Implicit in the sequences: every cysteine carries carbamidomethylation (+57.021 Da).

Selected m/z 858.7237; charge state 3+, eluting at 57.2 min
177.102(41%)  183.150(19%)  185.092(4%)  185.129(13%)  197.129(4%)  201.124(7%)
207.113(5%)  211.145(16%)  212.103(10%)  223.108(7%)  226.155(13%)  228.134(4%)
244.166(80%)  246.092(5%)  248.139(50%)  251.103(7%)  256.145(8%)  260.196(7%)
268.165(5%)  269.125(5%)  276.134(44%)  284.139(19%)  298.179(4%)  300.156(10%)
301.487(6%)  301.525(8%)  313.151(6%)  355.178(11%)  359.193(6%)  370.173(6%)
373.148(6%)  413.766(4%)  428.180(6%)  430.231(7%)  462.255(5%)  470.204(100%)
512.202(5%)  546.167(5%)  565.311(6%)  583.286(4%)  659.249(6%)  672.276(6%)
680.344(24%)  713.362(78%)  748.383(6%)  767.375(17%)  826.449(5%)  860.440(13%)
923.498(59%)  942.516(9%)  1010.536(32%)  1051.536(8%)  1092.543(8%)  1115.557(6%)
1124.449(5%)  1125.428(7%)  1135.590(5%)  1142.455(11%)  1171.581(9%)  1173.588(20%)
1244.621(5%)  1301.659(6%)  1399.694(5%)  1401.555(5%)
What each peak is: 185.129 [b2], 226.155 [y2-H2O], 244.166 [y2], 246.092 [internal GGM], 269.125 [internal GPN], 300.156 [b3], 313.151 [internal PNT], 355.178 [internal PWA], 359.193 [y3], 370.173 [internal GPNT], 373.148 [internal WAD], 430.231 [y4], 462.255 [y8²⁺], 470.204 [internal PWAD], 512.202 [b5-H2O], 565.311 [internal PLPWA], 659.249 [b6], 680.344 [internal PLPWAD], 713.362 [y6], 826.449 [y7], 923.498 [y8], 1010.536 [y9], 1124.449 [b12-H2O], 1125.428 [b12-NH3], 1142.455 [b12], 1173.588 [y10], 1244.621 [y11], 1301.659 [y12], 1401.555 [b15]
Likeliest peptide: ALDDDEGPNTGGMGAYSPLPWADPK
Posterior probability: 0.99
PTMs: none | Molecular formula: C112H164N28O40S | Mass error: +4.4 ppm | Matched intensity: 58% | Bond coverage: 14 of 24 | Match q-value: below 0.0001 | Precursor neutral mass: 2573.149 Da

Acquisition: The sample derives from Streptomyces peucetius subsp. caesius. Proteins were digested with trypsin. Note that the data were acquired on Q Exactive HF with HCD fragmentation.